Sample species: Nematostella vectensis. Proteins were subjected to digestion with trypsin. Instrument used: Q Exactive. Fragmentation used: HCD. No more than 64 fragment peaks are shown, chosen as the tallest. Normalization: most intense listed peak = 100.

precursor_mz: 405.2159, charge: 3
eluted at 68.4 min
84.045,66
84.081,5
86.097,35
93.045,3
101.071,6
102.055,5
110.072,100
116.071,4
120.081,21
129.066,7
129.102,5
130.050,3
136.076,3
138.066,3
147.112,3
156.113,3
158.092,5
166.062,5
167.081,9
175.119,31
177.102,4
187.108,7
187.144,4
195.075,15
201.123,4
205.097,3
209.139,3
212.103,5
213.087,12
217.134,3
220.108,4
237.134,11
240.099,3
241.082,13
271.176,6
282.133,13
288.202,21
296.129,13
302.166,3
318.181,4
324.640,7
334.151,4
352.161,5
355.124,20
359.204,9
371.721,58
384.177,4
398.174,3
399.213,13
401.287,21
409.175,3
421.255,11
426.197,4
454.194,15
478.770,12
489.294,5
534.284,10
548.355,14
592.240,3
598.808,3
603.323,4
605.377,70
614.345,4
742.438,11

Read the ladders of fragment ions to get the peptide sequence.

A precursor at m/z 405.2159 with charge 3+ means a neutral mass of 1212.626 Da.

y series (read from the C-terminus; start 19.018, water plus a proton):
y1 175.119: +156.101 = R
y2 288.202: +113.083 = L/I
y3 401.287: +113.085 = L/I
y4 548.355: +147.068 = F
y5 605.377: +57.022 = G
y6 742.438: +137.061 = H
From the end of the y ladder to the whole peptide (MH+): 471.20 = an unassigned stretch

These singly charged ions give only part of the sequence: [gap 471.20]HGFLLR. Any L could be I.

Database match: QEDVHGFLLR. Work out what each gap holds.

QEDV accounts for the 471.20 gap (calc. 471.197).
The peptide's calculated mass is 1212.625 Da.

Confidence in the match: very high
Fragment matches: 84.045 Imm-E-H2O; 86.097 Imm-L/I; 101.071 a1; 102.055 Imm-E; 110.072 Imm-H; 120.081 Imm-F; 158.092 y1-NH3; 175.119 y1; 177.102 int GF-CO; 205.097 int GF; 209.139 int VH-CO; 237.134 int VH; 240.099 b2-H2O; 241.082 b2-NH3; 271.176 y2-NH3; 288.202 y2; 296.129 b5-H2O++; 318.181 int GFL; 324.640 b6-H2O++; 352.161 int DVH; 355.124 b3-H2O; 371.721 y6++; 398.174 b7-H2O++; 399.213 precursor-H2O+++; 401.287 y3; 421.255 y7++; 454.194 b4-H2O; 478.770 y8++; 534.284 y9-H2O++; 548.355 y4; 592.240 b5-NH3; 605.377 y5; 742.438 y6